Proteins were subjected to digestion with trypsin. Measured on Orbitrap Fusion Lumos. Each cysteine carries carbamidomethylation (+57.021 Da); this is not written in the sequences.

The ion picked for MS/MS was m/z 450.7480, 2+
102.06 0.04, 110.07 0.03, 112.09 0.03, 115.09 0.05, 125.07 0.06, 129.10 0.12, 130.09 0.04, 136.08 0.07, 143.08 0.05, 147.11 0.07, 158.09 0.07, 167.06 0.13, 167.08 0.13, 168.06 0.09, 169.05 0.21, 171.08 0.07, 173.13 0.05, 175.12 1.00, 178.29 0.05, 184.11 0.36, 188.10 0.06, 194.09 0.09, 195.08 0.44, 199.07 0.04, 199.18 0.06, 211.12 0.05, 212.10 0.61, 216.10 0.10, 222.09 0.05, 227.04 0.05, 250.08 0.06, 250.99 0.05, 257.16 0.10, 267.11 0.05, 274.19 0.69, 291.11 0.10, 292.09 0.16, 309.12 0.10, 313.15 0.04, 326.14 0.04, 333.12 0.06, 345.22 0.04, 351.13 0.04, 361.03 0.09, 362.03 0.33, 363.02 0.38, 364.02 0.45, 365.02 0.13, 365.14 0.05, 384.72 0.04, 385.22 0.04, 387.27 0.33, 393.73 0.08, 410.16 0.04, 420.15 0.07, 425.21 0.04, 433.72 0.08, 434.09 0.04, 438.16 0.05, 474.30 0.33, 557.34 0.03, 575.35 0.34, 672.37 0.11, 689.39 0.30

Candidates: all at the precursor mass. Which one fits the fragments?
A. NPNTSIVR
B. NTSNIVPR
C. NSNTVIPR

(A)
b and y ions matched in the spectrum: 9 for A, 3 for B and 2 for C.

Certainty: 99%
Ion assignments: y1 at 175.12; y2 at 274.19; y3 at 387.27; y4 at 474.30; y5 at 575.35; y6 at 689.39; y7++ at 393.73; b2 at 212.10; b3 at 326.14; y1-NH3 at 158.09; y2-NH3 at 257.16; y5-H2O at 557.34; y6-NH3 at 672.37; y7-H2O++ at 384.72; y7-NH3++ at 385.22; b2-H2O at 194.09; b2-NH3 at 195.08; b3-NH3 at 309.12; b4-NH3 at 410.16; a2 at 184.11; internal-NT-CO at 188.10; internal-NT at 216.10; internal-PNT at 313.15; Imm-R-NH3 at 112.09